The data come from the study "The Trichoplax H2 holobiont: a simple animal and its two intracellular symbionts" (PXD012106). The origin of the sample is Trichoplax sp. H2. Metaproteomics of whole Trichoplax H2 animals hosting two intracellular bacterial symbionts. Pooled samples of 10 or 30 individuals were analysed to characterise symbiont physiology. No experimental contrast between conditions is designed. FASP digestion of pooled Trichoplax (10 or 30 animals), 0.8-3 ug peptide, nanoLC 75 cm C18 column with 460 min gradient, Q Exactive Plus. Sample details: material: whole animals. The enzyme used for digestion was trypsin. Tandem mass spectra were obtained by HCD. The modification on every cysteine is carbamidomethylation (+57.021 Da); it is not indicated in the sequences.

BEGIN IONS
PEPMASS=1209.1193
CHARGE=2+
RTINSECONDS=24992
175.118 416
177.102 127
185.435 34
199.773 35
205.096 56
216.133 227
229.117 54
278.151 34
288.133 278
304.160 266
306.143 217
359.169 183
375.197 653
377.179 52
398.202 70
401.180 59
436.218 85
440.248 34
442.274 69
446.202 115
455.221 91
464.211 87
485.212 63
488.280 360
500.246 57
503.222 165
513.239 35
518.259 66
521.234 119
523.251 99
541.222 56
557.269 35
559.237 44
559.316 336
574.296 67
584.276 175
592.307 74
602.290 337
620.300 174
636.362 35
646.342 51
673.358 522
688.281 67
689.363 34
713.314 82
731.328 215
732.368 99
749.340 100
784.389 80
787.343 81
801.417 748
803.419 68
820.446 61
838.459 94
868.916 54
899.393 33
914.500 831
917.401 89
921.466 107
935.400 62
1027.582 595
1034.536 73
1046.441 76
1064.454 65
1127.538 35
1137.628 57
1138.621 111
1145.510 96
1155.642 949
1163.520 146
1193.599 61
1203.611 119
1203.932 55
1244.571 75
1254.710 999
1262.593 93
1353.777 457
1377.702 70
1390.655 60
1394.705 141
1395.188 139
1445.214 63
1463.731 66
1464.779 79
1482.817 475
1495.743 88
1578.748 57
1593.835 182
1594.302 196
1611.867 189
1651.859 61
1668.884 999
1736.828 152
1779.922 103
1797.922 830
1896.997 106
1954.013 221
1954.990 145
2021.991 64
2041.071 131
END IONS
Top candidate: GFTASGVEGEEVVQLLQNALAER (confidence 0.99)
Precursor mass error: +0.3 ppm
Intensity explained: 77%
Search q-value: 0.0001
From protein: Phosphotransferase (TRIADDRAFT_50939, B3S8Y6)
Position in protein: 123-145
Neutral mass: 2416.224 Da
Marked peaks:
1668.884: y15
1254.710: y11
1155.642: y10
914.500: y8
1797.922: y16
801.417: y7
375.197: y3
1027.582: y9
673.358: y6
1482.817: y13
1353.777: y12
175.118: y1
488.280: y4
602.290: b7-18
559.316: y5
288.133: b3-18
304.160: y2
1954.013: y18
306.143: b3
731.328: b8-18
1611.867: y14
359.169: b4-18
620.300: b7
503.222: b6-18
1163.520: b12
177.102: a2
521.234: b6
446.202: b5-18
1138.621: y10-17
1896.997: y17
1779.922: y16-18
749.340: b8
1145.510: b12-18
1262.593: b13
917.401: b10-18
464.211: b5
436.218: a5
784.389: y7-17
1046.441: b11-18
1244.571: b13-18
592.307: a7
1064.454: b11
935.400: b10
1651.859: y15-17
1137.628: y10-18
205.096: b2
229.117: int. VE
377.179: b4
278.151: a3